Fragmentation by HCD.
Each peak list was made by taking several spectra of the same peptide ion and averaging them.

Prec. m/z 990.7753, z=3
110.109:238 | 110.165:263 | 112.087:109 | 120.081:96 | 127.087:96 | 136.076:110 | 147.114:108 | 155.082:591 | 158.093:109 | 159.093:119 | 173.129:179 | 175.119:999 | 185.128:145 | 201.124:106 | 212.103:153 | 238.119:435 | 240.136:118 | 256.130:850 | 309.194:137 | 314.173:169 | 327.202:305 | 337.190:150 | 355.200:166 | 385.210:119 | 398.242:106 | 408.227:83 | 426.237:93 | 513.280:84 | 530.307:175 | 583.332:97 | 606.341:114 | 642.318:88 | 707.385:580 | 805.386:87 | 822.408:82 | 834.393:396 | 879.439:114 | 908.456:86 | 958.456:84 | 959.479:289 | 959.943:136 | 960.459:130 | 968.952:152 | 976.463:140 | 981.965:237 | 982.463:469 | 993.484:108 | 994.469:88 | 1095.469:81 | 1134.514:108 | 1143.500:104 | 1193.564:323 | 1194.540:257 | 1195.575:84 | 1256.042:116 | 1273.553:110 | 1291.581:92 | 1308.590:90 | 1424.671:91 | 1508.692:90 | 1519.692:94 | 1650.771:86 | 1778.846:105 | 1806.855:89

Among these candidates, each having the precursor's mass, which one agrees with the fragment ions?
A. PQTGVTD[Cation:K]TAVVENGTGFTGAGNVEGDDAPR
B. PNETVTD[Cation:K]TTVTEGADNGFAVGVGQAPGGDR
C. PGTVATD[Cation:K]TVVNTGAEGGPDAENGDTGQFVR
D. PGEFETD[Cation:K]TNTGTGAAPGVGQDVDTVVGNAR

PGTVATD[Cation:K]TVVNTGAEGGPDAENGDTGQFVR, candidate C.

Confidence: 0.99
Annotated peaks:
112.087 → R-NH3 immonium
120.081 → F immonium
127.087 → a2
155.082 → b2
158.093 → y1-NH3
173.129 → TV-CO internal
175.119 → y1
201.124 → TV internal
212.103 → GGP internal
238.119 → b3-H2O
256.130 → b3
327.202 → a4
337.190 → b4-H2O
355.200 → b4
398.242 → a5
408.227 → b5-H2O
426.237 → b5
606.341 → y5
707.385 → y6
805.386 → y7-NH3
822.408 → y7
879.439 → y8
976.463 → y9-NH3
993.484 → y9
1193.564 → y11
1194.540 → b12
1291.581 → y12-NH3
1308.590 → y12
1508.692 → b16
1519.692 → y15